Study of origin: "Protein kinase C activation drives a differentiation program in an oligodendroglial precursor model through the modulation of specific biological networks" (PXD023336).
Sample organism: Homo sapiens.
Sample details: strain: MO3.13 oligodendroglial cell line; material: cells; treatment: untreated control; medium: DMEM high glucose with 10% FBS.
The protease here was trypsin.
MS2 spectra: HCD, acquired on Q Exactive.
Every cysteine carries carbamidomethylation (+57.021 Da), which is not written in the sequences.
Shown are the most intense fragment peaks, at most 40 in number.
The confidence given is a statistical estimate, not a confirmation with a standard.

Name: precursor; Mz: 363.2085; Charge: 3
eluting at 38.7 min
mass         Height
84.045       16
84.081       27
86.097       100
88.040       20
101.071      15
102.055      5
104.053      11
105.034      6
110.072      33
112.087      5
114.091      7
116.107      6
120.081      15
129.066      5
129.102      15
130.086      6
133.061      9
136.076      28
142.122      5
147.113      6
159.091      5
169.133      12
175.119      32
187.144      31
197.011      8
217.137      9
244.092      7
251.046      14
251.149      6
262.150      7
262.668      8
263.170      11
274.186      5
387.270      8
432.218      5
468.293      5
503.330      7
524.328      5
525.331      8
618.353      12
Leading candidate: DQIIDSLKR [secure, 99%]
Modifications: none; Calculated mass: 1086.6033 Da; Matched intensity: 44%; Bonds covered: 4 of 8; From protein: SCY1-like protein 2 (SCYL2, Q6P3W7); Protein positions: 80-88; Protein's organism: Homo sapiens; Observed mass: 1086.604 Da; Residues whose order the peaks leave open: D1-Q2, S6-K8
Assignments: 84.05 -> Imm-Q-NH3, 84.08 -> Imm-K-NH3, 86.10 -> Imm-L/I, 88.04 -> a1, 101.07 -> Imm-Q, 112.09 -> Imm-R-NH3, 175.12 -> y1, 244.09 -> b2, 503.33 -> y4, 618.35 -> y5